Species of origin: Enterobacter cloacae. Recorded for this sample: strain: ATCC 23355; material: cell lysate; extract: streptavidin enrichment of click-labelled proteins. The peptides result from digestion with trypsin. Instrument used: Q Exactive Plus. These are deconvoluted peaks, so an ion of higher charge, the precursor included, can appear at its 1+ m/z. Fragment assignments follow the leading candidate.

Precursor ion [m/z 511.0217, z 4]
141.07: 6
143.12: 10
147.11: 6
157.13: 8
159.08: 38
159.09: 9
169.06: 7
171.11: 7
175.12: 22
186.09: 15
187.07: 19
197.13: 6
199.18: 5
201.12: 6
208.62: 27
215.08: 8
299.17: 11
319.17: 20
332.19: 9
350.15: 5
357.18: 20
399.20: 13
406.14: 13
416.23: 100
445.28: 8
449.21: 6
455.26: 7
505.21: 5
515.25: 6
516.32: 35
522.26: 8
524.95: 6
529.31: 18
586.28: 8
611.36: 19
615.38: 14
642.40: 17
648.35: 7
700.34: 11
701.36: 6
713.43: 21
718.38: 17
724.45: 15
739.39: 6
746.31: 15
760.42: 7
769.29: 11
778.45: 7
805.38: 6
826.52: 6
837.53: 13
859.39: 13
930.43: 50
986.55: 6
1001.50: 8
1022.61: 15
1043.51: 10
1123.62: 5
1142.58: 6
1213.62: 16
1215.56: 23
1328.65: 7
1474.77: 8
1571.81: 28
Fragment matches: 143.12 internal LG-CO, 159.08 a2, 169.06 b2-H2O, 171.11 internal LG, 175.12 y1, 187.07 b2, 208.62 y4(2+), 319.17 y3, 350.15 internal PHD, 357.18 b4, 399.20 y4-NH3, 416.23 y4, 449.21 internal PHDV, 529.31 y5, 642.40 y6, 700.34 b13(2+), 713.43 y7, 746.31 internal PHDVHC[Carbamidomethyl], 826.52 y8, 986.55 y9, 1123.62 y10, 1215.56 b11, 1328.65 b12, 1474.77 y13, 1571.81 y14
Best match: DALGIPHDVHC[Carbamidomethyl]LALLPGSR (near certain, 99%)
Elemental formula: C89H145N27O26S; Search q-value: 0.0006; Source protein: Lipid-A-disaccharide synthase (lpxB, A0A330G9W6); Species: Enterobacter cloacae; Residues the ladder does not order: D1-A2, L3-G4, H7-V9, G17-S18